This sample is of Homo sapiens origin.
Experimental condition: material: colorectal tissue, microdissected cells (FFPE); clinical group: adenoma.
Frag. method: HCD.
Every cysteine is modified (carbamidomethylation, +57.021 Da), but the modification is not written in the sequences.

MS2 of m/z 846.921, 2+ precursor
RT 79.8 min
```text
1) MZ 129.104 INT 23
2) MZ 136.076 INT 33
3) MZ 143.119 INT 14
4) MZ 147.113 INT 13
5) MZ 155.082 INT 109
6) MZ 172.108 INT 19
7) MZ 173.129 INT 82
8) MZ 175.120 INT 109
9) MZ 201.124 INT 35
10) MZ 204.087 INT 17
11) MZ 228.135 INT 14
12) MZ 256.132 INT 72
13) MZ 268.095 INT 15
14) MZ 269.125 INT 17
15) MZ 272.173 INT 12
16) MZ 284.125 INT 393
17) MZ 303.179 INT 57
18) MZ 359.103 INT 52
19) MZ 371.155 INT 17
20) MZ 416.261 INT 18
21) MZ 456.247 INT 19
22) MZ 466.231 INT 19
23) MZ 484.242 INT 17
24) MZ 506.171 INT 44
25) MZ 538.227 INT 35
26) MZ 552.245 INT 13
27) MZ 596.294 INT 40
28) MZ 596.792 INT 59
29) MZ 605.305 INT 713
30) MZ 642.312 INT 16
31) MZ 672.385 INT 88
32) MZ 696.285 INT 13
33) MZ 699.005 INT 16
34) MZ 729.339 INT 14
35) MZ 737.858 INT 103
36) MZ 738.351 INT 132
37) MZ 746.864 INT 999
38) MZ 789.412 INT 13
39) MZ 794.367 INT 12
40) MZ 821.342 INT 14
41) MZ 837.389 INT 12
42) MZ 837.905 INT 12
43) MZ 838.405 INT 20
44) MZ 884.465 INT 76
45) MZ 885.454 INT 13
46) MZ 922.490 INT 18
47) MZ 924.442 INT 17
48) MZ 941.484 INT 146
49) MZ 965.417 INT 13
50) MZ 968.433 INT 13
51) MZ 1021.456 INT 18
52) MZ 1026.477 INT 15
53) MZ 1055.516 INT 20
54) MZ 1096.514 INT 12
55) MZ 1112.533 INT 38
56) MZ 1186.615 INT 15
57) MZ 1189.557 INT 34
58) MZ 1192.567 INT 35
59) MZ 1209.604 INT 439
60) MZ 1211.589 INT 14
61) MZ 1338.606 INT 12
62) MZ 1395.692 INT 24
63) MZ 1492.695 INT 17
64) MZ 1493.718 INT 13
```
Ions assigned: 175.120 y1, 303.179 y2, 416.261 y3, 672.385 y5, 884.465 y7, 941.484 y8, 1055.516 y9, 1209.604 y11, 605.305 y11(2+), 746.864 y14(2+), 201.124 b2, 484.242 b5, 1021.456 b11, 1192.567 y11-NH3, 596.294 y11-H2O(2+), 596.792 y11-NH3(2+), 737.858 y14-H2O(2+), 738.351 y14-NH3(2+), 466.231 b5-H2O, 173.129 a2, 456.247 a5, 838.405 parent-NH3(2+), 155.082 PG internal, 269.125 PGN internal, 284.125 PGE internal, 538.227 PGNGPD internal, 552.245 PGEPGN internal
Possible identities:
* SLPGEPGNGPDQQLQR (confident, 99%)
Modifications: none
Calculated mass: 1691.8227 Da
Share of listed intensity explained: 84%
Bonds covered: 9 of 15
Protein: Ataxin-7-like protein 3B (ATXN7L3B, Q96GX2)
Position in protein: 76-91
Taxon: Homo sapiens
Precursor neutral mass: 1691.827 Da
Stretches of unproven order: S1-L2, P3-E5, P6-G7, P10-D11